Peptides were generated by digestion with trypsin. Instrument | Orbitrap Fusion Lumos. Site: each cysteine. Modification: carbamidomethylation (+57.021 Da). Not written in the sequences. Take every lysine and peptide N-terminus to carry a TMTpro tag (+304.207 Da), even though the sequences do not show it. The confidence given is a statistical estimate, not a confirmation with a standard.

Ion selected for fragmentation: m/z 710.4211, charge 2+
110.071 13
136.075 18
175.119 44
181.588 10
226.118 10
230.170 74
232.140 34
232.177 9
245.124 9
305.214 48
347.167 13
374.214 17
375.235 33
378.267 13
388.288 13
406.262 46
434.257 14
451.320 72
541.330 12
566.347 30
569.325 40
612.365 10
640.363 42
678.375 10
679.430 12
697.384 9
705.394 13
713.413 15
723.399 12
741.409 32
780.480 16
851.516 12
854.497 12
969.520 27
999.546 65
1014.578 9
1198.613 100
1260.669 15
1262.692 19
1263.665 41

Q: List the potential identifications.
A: TYATIDK - 0.99

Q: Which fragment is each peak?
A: 451.320 y1, 305.214 intact tag, 406.262 b1, 640.363 b3, 569.325 b2, 741.409 b4, 566.347 y2, 969.520 b6, 136.075 imm Y, 780.480 y4, 713.413 a4, 378.267 a1, 851.516 y5, 723.399 b4-H2O, 541.330 a2, 854.497 b5, 679.430 y3, 612.365 a3, 1014.578 y6

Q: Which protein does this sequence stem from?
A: Conserved oligomeric Golgi complex subunit 2 (Cog2, Q921L5), residues 233 to 239.

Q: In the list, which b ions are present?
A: b1, b2, b3, b4, b5 and b6.

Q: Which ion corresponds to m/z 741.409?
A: mz=741.409; ion=b4; description=the first 4 residues (TYAT), charge 1+